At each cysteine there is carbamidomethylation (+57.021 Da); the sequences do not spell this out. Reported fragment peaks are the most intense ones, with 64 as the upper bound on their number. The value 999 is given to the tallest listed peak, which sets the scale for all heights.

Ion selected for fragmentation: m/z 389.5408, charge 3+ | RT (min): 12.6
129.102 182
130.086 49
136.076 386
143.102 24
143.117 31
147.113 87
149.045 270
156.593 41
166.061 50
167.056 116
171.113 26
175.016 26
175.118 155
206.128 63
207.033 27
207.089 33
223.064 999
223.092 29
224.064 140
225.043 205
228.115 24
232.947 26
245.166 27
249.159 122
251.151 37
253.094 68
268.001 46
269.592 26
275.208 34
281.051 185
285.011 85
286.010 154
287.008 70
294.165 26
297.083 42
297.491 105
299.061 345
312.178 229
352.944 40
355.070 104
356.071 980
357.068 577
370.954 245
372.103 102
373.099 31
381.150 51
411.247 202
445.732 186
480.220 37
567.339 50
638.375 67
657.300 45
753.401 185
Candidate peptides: {"YIHS[Formyl]AGVVHR": "fairly confident, 90%"}
PTMs: formylation on S4; Mass error: +1.1 ppm; Cleavages seen: 8 of 9; Species: Homo sapiens; Measured neutral mass: 1165.601 Da
Fragment annotation:
mz,ion
136.08,Imm-Y
312.18,y2
411.25,y3
445.73,y8(2+)
753.40,y7
175.12,y1
249.16,a2
297.49,y8(3+)
638.38,y6
206.13,y3(2+)
381.15,internal HS[Formyl]AG
567.34,y5
657.30,b6
156.59,y2(2+)
294.17,y2-H2O

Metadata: The biological source of the sample is Homo sapiens. Conditions of this sample: treatment: GSK3 beta + SAPK4 (MAPK13) + CK1 delta kinases. The sample was digested using trypsin. Fragmentation by HCD; spectra measured on Orbitrap Exploris 480.